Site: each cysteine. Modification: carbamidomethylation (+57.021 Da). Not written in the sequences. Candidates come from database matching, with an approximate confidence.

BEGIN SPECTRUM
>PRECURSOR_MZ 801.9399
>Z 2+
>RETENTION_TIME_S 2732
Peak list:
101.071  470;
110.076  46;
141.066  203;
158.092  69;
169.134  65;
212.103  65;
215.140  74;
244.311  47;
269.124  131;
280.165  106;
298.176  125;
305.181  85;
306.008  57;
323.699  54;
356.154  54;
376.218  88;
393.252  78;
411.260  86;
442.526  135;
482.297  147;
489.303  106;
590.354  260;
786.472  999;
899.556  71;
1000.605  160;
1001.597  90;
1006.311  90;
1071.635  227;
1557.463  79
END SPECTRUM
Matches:
* GTQSSAATIPVTLASAK, almost certain, 99%
Elemental formula: C68H119N19O25
Monoisotopic mass: 1601.8625 Da
Precursor mass error: +1.7 ppm
Matched intensity: 79%
Source protein: Uncharacterized protein (HMPREF9195_00292, A0AA87NN61)
Neutral mass: 1601.865 Da
Termini: one end was not made by the enzyme
Residues the ladder does not order: G1-A6, P10-V11, S15-K17
Peak identities: 786.47 = y8, 101.07 = imm(Q), 590.35 = y6, 1071.64 = y11, 141.07 = b2-H2O, 1000.61 = y10, 482.30 = internal PVTLA, 269.12 = b3-H2O, 298.18 = internal PVT, 280.17 = internal PVT-H2O, 489.30 = y5, 376.22 = y4, 411.26 = internal TIPV, 305.18 = y3, 215.14 = internal TI, 899.56 = y9, 356.15 = b4-H2O

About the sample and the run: Experimental condition: material: cell pellet. Enzyme: trypsin. Instrument of acquisition: Q Exactive.